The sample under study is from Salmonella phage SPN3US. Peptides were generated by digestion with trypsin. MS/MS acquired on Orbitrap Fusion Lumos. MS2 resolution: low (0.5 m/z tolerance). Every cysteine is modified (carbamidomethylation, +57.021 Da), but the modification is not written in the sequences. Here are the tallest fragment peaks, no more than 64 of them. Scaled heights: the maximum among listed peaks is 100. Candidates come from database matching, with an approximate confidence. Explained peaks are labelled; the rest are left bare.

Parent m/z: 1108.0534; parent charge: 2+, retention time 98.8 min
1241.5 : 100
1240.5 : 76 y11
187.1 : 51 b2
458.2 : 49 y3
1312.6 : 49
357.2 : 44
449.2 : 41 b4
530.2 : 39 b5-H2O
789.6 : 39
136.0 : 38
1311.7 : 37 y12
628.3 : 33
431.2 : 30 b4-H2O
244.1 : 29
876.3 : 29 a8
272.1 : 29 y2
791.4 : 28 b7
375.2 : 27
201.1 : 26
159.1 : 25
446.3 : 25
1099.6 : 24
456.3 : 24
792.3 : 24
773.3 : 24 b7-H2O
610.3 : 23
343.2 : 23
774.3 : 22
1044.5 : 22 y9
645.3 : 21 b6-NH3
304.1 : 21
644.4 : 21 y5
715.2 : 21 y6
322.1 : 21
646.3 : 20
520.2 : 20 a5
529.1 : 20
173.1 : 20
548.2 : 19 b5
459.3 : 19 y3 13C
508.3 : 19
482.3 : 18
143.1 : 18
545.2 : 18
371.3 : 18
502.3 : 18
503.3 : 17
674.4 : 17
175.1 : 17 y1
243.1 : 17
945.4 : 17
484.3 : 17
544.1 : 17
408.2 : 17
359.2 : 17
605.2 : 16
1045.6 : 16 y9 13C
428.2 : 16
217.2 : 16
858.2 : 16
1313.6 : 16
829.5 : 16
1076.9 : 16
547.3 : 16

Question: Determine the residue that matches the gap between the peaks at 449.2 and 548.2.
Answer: With a residue mass of 99.1, valine (V) matches the gap of 99.0.

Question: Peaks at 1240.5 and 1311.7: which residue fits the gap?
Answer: The separation is 71.2, consistent with alanine (A) at residue mass 71.0.

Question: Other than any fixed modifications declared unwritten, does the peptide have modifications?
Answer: No, none.

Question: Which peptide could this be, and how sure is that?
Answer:
* SVFDVNEIAPVESLAGEWPR: 99%

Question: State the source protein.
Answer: Receptor-recognising protein Gp38 domain-containing protein (SPN3US_0155, G5DEP8), residues 259 to 278.

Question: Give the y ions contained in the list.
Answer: y1, y2, y3, y5, y6, y9, y11 and y12.